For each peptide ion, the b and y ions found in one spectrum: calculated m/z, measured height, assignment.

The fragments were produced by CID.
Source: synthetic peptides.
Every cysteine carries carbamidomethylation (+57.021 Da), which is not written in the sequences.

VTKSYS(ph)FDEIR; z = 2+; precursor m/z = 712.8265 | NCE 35
201.12 ... 2 <b2>
288.20 ... 47 <y2>
290.16 ... 1 <b5++>
329.22 ... 18 <b3>
340.17 ... 3 <y5++>
373.66 ... 2 <b6++>
416.25 ... 19 <b4>
417.25 ... 42 <y3>
423.67 ... 3 <y6++>
504.71 ... 2 <b8++>
505.20 ... 6 <y7++>
532.27 ... 19 <y4>
548.72 ... 7 <y8++>
569.23 ... 4 <b9++>
579.31 ... 20 <b5>
612.77 ... 100 <y9++>
679.34 ... 35 <y5>
746.31 ... 4 <b6>
846.34 ... 31 <y6>
893.38 ... 4 <b7>
1008.41 ... 17 <b8>
1009.40 ... 15 <y7>
1096.43 ... 57 <y8>
1137.45 ... 18 <b9>
1224.53 ... 5 <y9>
1250.53 ... 10 <b10>

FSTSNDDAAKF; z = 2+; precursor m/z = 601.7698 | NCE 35
235.11 ... 24 <b2>
294.18 ... 49 <y2>
336.16 ... 2 <b3>
365.22 ... 20 <y3>
390.68 ... 5 <y7++>
434.20 ... 2 <y8++>
436.26 ... 22 <y4>
484.72 ... 37 <y9++>
519.23 ... 29 <b10++>
528.24 ... 12 <y10++>
537.23 ... 10 <b5>
551.28 ... 24 <y5>
652.26 ... 12 <b6>
666.31 ... 22 <y6>
767.28 ... 15 <b7>
780.35 ... 34 <y7>
838.32 ... 10 <b8>
867.38 ... 54 <y8>
909.36 ... 78 <b9>
968.43 ... 100 <y9>
1037.45 ... 32 <b10>
1055.46 ... 22 <y10>

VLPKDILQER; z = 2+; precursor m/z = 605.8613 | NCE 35
432.22 ... 1 <y3>
451.26 ... 2 <y7++>
499.79 ... 100 <y8++>
545.30 ... 3 <y4>
553.33 ... 1 <b5>
556.33 ... 5 <y9++>
658.39 ... 4 <y5>
773.42 ... 9 <y6>
901.51 ... 1 <y7>
998.56 ... 9 <y8>

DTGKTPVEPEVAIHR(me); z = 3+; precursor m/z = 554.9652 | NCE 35
189.13 ... 6 <y1>
217.08 ... 4 <b2>
255.66 ... 2 <y4++>
300.65 ... 2 <b6++>
305.20 ... 7 <y5++>
326.19 ... 16 <y2>
369.72 ... 1 <y6++>
402.20 ... 3 <b4>
414.71 ... 3 <b8++>
418.24 ... 100 <y7++>
439.28 ... 18 <y3>
463.23 ... 2 <b9++>
482.76 ... 9 <y8++>
503.25 ... 6 <b5>
510.31 ... 41 <y4>
527.76 ... 6 <b10++>
532.30 ... 1 <y9++>
577.29 ... 7 <b11++>
580.82 ... 11 <y10++>
600.30 ... 1 <b6>
609.38 ... 23 <y5>
612.81 ... 9 <b12++>
631.35 ... 20 <y11++>
669.35 ... 2 <b13++>
695.40 ... 3 <y12++>
699.37 ... 11 <b7>
723.91 ... 14 <y13++>
738.43 ... 11 <y6>
774.43 ... 1 <y14++>
828.41 ... 41 <b8>
835.48 ... 27 <y7>
964.52 ... 2 <y8>
1054.51 ... 8 <b10>
1224.61 ... 1 <b12>

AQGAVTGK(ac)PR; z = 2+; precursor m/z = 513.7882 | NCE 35
175.12 ... 2 <y1>
200.10 ... 21 <b2>
257.12 ... 12 <b3>
272.17 ... 36 <y2>
300.68 ... 2 <y5++>
328.16 ... 25 <b4>
350.21 ... 2 <y6++>
414.24 ... 2 <y8++>
427.23 ... 39 <b5>
442.28 ... 9 <y3>
478.27 ... 4 <y9++>
499.30 ... 55 <y4>
528.28 ... 13 <b6>
585.30 ... 6 <b7>
600.35 ... 100 <y5>
699.41 ... 57 <y6>
755.40 ... 27 <b8>
770.45 ... 9 <y7>
827.47 ... 76 <y8>